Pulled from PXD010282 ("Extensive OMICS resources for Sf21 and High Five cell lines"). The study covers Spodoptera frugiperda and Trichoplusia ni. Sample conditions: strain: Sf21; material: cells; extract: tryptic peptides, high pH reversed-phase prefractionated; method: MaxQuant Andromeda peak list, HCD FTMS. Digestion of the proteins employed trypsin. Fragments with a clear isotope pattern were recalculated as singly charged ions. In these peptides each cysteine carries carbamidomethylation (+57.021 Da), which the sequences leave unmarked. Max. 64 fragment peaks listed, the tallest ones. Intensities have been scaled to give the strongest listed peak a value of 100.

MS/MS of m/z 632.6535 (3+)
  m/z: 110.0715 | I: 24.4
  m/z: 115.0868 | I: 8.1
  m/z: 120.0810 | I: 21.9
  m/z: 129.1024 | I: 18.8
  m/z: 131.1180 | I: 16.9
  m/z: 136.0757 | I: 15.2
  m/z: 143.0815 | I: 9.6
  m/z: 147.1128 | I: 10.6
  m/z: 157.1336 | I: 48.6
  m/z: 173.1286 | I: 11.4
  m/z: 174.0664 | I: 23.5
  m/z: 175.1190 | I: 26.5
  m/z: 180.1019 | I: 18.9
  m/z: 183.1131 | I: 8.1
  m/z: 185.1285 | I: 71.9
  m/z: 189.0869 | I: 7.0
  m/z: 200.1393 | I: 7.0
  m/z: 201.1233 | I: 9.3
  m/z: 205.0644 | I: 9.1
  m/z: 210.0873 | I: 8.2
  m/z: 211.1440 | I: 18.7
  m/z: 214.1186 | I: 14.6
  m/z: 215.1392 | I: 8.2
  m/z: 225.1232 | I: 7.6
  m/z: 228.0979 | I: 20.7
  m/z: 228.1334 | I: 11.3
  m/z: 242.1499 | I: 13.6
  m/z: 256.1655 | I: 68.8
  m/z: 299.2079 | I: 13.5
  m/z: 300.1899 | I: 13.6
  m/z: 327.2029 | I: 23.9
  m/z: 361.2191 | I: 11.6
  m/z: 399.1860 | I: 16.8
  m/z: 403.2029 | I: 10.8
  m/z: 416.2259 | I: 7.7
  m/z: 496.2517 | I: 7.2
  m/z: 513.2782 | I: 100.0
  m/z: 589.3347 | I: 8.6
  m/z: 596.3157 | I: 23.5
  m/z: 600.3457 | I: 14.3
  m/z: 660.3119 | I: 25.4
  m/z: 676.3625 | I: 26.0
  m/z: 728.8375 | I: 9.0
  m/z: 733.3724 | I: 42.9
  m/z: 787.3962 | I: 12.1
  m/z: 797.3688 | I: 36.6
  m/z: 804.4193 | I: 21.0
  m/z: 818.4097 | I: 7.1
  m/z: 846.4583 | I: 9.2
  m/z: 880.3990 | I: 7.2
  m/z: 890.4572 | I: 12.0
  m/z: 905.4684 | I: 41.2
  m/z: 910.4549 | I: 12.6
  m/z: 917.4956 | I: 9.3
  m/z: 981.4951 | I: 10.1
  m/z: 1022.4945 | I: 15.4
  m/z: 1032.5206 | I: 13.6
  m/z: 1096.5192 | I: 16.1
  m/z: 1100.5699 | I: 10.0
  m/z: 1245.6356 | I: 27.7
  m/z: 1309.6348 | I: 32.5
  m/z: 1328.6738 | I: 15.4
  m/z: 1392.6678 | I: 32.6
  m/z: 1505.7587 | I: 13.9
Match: LAAAIM(+15.99)GGVDAIHM(+15.99)PPGSR
Probability: 99%
Modified residues: oxidation on M6 and oxidation on M14
Calculated mass: 1894.9393 Da
Intensity explained: 62%
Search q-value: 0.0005
Measured neutral mass: 1894.939 Da
Order not shown by the fragments: L1-A2, G7-V9, P16-S18
Assignments: 175.1190 (y1), 416.2259 (y4), 513.2782 (y5), 660.3119 (y6), 797.3688 (y7), 399.1860 (y7^2), 910.4549 (y8), 981.4951 (y9), 1096.5192 (y10), 1309.6348 (y13), 728.8375 (y14^2), 185.1285 (b2), 256.1655 (b3), 327.2029 (b4), 496.2517 (y5-NH3), 596.3157 (y6-CH4SO), 733.3724 (y7-CH4SO), 846.4583 (y8-CH4SO), 917.4956 (y9-CH4SO), 1032.5206 (y10-CH4SO), 1245.6356 (y13-CH4SO), 1392.6678 (y14-CH4SO), 1505.7587 (y15-CH4SO), 157.1336 (a2), 299.2079 (a4), 115.0868 (int AA-CO), 143.0815 (int AA), 205.0644 (int M(+15.99)G), 214.1186 (int AAA), 403.2029 (int AAIM(+15.99)), 110.0715 (immonium H)